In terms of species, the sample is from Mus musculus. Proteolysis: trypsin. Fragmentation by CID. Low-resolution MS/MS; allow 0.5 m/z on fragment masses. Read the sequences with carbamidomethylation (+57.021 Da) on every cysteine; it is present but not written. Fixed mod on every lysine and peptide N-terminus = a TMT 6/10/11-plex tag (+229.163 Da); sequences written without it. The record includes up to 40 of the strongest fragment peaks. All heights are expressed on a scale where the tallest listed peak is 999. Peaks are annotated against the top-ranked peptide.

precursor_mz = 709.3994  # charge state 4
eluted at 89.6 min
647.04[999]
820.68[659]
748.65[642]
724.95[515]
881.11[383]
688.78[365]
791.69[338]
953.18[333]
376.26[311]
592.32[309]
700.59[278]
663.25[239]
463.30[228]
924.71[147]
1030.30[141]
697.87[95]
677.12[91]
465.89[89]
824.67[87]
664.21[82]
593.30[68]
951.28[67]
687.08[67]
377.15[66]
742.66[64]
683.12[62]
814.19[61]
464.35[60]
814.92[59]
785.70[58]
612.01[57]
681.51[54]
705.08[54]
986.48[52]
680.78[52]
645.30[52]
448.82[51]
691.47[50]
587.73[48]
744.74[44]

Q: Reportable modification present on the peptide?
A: No reportable modification.

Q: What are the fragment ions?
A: y(1) (376.26); y(1) isotope (377.15); y(2) (463.30); y(2) isotope (464.35); y(7)^2 (465.89); y(3) (592.32); y(3) isotope (593.30); y(4)-H2O (645.30); b(8)^2 (647.04); y(4) (663.25); y(4) isotope (664.21); b(11)^2 (824.67); b(12)^2 (881.11); b(13)^2 (924.71); b(14)^2 (953.18); b(16)^2 (1030.30)

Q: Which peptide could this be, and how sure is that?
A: SSPYGTLKPEEISGPGLAESK
Probability: 0.99

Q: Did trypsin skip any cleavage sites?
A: Zero.

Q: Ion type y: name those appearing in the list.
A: y1, y2, y3, y4 and y7.

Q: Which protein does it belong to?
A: Protein PRRC2B (Prrc2b, Q7TPM1), residues 1006 to 1026.